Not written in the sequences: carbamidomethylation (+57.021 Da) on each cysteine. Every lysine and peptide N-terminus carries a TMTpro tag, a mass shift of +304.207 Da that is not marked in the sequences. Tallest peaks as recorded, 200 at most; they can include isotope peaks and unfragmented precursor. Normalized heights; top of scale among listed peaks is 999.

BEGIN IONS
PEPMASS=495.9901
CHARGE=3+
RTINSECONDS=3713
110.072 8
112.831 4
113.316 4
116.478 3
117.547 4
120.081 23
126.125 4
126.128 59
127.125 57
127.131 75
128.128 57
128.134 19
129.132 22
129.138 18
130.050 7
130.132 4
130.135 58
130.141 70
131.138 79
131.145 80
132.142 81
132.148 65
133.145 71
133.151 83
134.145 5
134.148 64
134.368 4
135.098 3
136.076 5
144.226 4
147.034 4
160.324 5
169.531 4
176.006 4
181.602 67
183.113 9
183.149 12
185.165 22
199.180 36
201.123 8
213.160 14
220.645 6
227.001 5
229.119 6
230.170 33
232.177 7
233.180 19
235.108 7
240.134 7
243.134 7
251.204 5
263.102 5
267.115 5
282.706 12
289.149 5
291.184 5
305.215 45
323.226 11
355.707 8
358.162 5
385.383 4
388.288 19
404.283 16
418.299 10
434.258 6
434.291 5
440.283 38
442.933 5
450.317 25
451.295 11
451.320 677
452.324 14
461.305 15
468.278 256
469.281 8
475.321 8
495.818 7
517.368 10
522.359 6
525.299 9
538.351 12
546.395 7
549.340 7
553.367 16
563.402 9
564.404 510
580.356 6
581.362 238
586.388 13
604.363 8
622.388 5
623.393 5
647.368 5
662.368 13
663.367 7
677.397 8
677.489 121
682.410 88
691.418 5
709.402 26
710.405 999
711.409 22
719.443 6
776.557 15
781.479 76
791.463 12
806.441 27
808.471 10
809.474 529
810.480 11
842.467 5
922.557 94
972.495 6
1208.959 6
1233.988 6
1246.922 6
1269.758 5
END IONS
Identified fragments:
y(1) +K	451.320
y(2) +L	564.404
y(2)++	282.706
y(3) +L	677.489
y(4) +V	776.557
b(1) +Y	468.278
b(2) +L	581.362
b(3) +E	710.405
b(4) +V	809.474
b(5) +L	922.557
y(1)-NH3	434.291
y(2)-H2O	546.395
b(4)-H2O	791.463
a(1)	440.283
a(2)	553.367
a(3)	682.410
a(4)	781.479
int(VL-CO)	185.165
int(EV-CO)	201.123
int(VL)	213.160
int(EV)	229.119
int(LE)	243.134
Y immonium	136.076
cleaved tag	305.215
reporter ion	126.125
reporter ion	126.128
reporter ion	127.125
reporter ion	127.131
reporter ion	128.128
reporter ion	128.134
reporter ion	129.132
reporter ion	129.138
reporter ion	130.132
reporter ion	130.135
reporter ion	130.141
reporter ion	131.138
reporter ion	131.145
reporter ion	132.142
reporter ion	132.148
reporter ion	133.145
reporter ion	133.151
reporter ion	134.145
reporter ion	134.148
y(1) isotope	452.324
b(1) isotope	469.281
b(3) isotope	711.409
b(4) isotope	810.480
Ranking:
* YLEVLLK 99%
PTMs: only the fixed ones
Elemental formula: C59[13C]14H122N10[15N]4O17
Calculated mass: 1484.9463 Da
Mass error: +1.4 ppm
Share of listed intensity explained: 87%
Bonds covered: 6 of 6
From protein: Protein disulfide-isomerase A6 (Pdia6, Q922R8)
Organism: Mus musculus
Cleavage: one end was not made by the enzyme
Order taken from the database: none

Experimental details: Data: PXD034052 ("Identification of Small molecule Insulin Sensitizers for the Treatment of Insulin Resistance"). Source species: Mus musculus. Experimental condition: multiplex: pooled TMTpro-16plex channels of mixed experimental conditions. Cleaved with trypsin. Tandem mass spectra were obtained on Orbitrap Eclipse by means of HCD fragmentation.